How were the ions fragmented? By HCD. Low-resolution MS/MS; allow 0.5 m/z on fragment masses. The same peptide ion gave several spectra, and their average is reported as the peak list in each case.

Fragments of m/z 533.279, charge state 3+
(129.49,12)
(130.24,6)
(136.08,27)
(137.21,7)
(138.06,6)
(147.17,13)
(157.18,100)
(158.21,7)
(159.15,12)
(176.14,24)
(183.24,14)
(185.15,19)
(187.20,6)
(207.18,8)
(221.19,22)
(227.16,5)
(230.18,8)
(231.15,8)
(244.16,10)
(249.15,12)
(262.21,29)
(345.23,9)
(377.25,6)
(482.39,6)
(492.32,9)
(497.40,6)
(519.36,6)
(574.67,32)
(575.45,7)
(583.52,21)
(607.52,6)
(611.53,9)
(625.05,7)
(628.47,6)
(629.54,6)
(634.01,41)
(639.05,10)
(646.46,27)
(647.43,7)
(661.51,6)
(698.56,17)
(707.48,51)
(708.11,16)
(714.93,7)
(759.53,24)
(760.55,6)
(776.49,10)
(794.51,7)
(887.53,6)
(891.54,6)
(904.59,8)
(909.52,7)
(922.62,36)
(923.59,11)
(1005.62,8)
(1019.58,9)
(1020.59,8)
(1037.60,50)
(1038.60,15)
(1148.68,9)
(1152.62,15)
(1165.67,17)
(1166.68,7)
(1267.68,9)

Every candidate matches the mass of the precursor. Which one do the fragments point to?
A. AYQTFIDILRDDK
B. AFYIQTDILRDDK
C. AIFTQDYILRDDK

C (AIFTQDYILRDDK). Ion types: b and y; matched: 6 for A, 6 for B and 14 for C.

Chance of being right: 0.99
Fragment ions:
130.24: y1-NH3
136.08: immonium Y
147.17: y1
157.18: a2
185.15: b2
244.16: y2-H2O
262.21: y2
377.25: y3
519.36: y8^2
583.52: y9^2
611.53: b10^2
625.05: y10-H2O^2
628.47: y5-H2O
634.01: y10^2
646.46: y5
647.43: y5 iso1
698.56: y11-H2O^2
707.48: y11^2
759.53: y6
760.55: y6 iso1
904.59: y7-H2O
922.62: y7
923.59: y7 iso1
1019.58: y8-H2O
1037.60: y8
1038.60: y8 iso1
1148.68: y9-NH3
1165.67: y9
1166.68: y9 iso1